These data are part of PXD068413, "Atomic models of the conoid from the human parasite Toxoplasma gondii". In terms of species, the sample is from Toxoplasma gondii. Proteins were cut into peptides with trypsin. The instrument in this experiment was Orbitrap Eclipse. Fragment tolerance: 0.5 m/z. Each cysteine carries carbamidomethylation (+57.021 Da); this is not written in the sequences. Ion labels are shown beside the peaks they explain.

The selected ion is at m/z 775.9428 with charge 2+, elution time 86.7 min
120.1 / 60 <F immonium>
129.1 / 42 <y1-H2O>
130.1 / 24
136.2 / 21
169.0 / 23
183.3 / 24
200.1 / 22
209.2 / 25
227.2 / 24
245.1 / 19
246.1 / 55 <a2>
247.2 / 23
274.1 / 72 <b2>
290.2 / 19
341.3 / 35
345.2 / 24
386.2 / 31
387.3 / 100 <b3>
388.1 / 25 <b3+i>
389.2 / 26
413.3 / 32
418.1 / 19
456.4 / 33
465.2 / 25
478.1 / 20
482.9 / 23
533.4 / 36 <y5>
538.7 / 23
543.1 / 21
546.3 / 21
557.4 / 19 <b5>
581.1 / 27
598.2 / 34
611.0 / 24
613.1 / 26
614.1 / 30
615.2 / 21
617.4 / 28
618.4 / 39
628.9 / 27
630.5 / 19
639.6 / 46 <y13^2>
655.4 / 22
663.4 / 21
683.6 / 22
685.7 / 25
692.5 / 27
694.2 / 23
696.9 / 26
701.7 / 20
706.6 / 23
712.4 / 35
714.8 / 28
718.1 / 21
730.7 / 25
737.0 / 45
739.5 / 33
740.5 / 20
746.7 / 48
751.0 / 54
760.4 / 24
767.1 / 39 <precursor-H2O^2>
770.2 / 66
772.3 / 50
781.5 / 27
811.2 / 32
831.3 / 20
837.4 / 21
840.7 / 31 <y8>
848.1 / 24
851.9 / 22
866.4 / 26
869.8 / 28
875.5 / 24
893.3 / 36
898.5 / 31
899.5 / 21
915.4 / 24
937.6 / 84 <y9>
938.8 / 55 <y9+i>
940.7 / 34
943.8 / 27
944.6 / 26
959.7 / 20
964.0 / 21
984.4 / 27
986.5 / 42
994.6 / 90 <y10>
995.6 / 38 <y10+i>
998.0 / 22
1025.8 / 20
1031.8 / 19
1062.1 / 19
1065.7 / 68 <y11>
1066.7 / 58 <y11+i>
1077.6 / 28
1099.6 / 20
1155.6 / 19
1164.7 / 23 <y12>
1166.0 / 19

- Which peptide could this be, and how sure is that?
  1. CLLVAGPPPLPFAAK: very strong

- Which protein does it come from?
  Transmembrane protein (TGME49_293320, S8GVI5), residues 1126 to 1140.

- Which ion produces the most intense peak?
  The m/z 387.3 peak is b3, meaning the first 3 residues (CLL), charge 1+.